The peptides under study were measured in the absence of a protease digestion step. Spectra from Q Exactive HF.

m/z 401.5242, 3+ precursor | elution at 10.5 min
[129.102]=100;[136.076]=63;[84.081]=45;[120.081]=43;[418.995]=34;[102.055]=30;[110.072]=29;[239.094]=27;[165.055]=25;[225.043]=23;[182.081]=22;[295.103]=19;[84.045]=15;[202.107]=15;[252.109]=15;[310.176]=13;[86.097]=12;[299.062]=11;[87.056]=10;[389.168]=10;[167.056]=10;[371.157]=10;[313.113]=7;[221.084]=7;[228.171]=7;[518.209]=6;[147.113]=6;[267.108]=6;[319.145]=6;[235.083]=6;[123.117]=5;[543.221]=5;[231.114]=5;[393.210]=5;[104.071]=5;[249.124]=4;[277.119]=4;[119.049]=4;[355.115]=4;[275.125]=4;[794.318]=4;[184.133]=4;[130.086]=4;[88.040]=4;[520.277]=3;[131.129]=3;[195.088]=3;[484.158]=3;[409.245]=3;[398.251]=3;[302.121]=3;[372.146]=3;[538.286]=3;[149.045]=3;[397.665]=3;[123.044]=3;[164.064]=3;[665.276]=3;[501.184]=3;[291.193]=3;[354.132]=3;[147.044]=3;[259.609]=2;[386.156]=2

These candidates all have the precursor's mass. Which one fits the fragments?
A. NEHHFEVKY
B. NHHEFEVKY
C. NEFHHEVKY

It is B, NHHEFEVKY.

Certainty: firm
Marked peaks: 84.045 = immonium E-H2O, 84.081 = immonium K-NH3, 87.056 = a_1+, 102.055 = immonium E, 110.072 = immonium H, 120.081 = immonium F, 136.076 = immonium Y, 182.081 = y_1+, 195.088 = b_3++, 235.083 = b_2-NH3+, 252.109 = b_2+, 259.609 = b_4++, 310.176 = y_2+, 371.157 = b_3-H2O+, 372.146 = b_3-NH3+, 389.168 = b_3+, 397.665 = b_6++, 409.245 = y_3+, 501.184 = b_4-NH3+, 518.209 = b_4+, 520.277 = y_4-H2O+, 538.286 = y_4+, 543.221 = HEFE internal, 665.276 = b_5+, 794.318 = b_6+